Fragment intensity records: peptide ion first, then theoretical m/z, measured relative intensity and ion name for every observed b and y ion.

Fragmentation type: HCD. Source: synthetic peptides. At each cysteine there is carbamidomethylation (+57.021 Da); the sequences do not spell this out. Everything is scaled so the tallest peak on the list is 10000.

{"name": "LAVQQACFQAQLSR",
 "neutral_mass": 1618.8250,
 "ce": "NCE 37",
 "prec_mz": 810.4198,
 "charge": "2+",
 "ms2": {"175.119": [1300, "y1"], "185.128": [5298, "b2"], "262.151": [2000, "y2"], "284.197": [1300, "b3"], "375.235": [1600, "y3"], "412.255": [600, "b4"], "503.294": [1700, "y4"], "574.331": [3501, "y5"], "611.351": [200, "b6"], "702.389": [3000, "y6"], "849.458": [4299, "y7"], "1009.488": [7500, "y8"], "1080.526": [10000, "y9"], "1208.584": [7202, "y10"], "1336.643": [2600, "y11"], "1435.711": [500, "y12"]}}

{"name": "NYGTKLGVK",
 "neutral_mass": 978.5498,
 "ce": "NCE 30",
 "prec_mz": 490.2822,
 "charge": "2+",
 "ms2": {"147.113": [10000, "y1"], "246.181": [1600, "y2"], "278.114": [500, "b2"], "303.203": [7100, "y3"], "351.729": [1700, "y7 2+"], "416.287": [7700, "y4"], "433.261": [6401, "y8 2+"], "564.278": [1100, "b5"], "645.429": [700, "y6"], "677.362": [1899, "b6"], "702.451": [2100, "y7"], "734.383": [1600, "b7"], "833.452": [2300, "b8"], "865.514": [2500, "y8"]}}

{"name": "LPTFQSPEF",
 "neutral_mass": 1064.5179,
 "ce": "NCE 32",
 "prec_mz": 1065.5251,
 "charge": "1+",
 "ms2": {"166.086": [200, "y1"], "211.144": [3000, "b2"], "295.129": [700, "y2"], "312.192": [4600, "b3"], "392.182": [10000, "y3"], "459.260": [2800, "b4"], "479.214": [3799, "y4"], "587.319": [4299, "b5"], "607.272": [300, "y5"], "674.351": [3401, "b6"], "754.341": [200, "y6"], "771.404": [100, "b7"], "900.446": [400, "b8"], "952.441": [700, "y8"]}}

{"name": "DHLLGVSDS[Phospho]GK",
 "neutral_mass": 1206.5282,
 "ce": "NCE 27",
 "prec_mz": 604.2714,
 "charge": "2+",
 "ms2": {"147.113": [600, "y1"], "204.134": [700, "y2"], "253.093": [10000, "b2"], "366.177": [8701, "b3"], "371.133": [500, "y3"], "479.261": [2600, "b4"], "573.192": [1200, "y5"], "635.351": [1100, "b6"], "672.260": [400, "y6"], "722.383": [200, "b7"], "729.281": [3601, "y7"], "837.410": [300, "b8"], "842.366": [4099, "y8"], "955.450": [2900, "y9"]}}

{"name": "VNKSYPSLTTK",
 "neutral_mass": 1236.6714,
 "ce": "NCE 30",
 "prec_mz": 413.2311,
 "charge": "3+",
 "ms2": {"147.113": [3101, "y1"], "175.108": [300, "y3 2+"], "214.119": [900, "b2"], "248.160": [3899, "y2"], "323.692": [4800, "y6 2+"], "342.214": [800, "b3"], "349.208": [5498, "y3"], "429.246": [1400, "b4"], "462.292": [3101, "y4"], "512.787": [1200, "y9 2+"], "549.324": [7998, "y5"], "569.809": [1801, "y10 2+"], "592.309": [2300, "b5"], "646.377": [10000, "y6"], "776.394": [500, "b7"], "809.440": [2100, "y7"], "896.472": [3899, "y8"]}}

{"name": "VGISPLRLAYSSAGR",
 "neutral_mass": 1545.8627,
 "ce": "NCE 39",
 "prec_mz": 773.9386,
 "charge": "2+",
 "ms2": {"157.097": [3865, "b2"], "175.119": [10000, "y1"], "232.140": [1704, "y2"], "270.181": [3069, "b3"], "303.178": [1477, "y3"], "357.213": [2273, "b4"], "390.210": [2046, "y4"], "477.242": [2842, "y5"], "490.767": [568, "y9 2+"], "595.836": [3181, "y11 2+"], "639.352": [1704, "y12 2+"], "640.305": [5112, "y6"], "695.894": [682, "y13 2+"], "711.342": [9546, "y7"], "723.451": [2159, "b7"], "724.404": [795, "y14 2+"], "824.426": [9546, "y8"], "907.572": [1477, "b9"], "1070.636": [1477, "b10"], "1157.668": [1136, "b11"], "1244.700": [909, "b12"], "1315.737": [795, "b13"], "1372.758": [1818, "b14"], "1390.780": [3523, "y13"]}}

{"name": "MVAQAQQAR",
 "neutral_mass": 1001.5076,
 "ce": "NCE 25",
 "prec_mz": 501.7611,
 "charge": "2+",
 "ms2": {"175.119": [400, "y1"], "231.116": [5298, "b2"], "246.156": [600, "y2"], "302.153": [1400, "b3"], "351.188": [300, "y6 2+"], "374.215": [700, "y3"], "386.707": [2800, "y7 2+"], "430.212": [500, "b4"], "436.241": [500, "y8 2+"], "501.249": [500, "b5"], "502.273": [2800, "y4"], "573.310": [3899, "y5"], "701.369": [2900, "y6"], "772.406": [10000, "y7"], "828.403": [200, "b8"], "871.474": [800, "y8"]}}

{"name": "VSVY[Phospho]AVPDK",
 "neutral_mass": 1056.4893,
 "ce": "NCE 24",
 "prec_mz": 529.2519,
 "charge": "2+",
 "ms2": {"147.113": [700, "y1"], "187.108": [3701, "b2"], "262.140": [400, "y2"], "286.176": [200, "b3"], "359.193": [8501, "y3"], "436.202": [10000, "y7 2+"], "458.261": [1300, "y4"], "479.718": [8501, "y8 2+"], "600.243": [2100, "b5"], "699.311": [1801, "b6"], "772.328": [5601, "y6"], "871.396": [5400, "y7"], "911.391": [100, "b8"], "958.428": [5000, "y8"]}}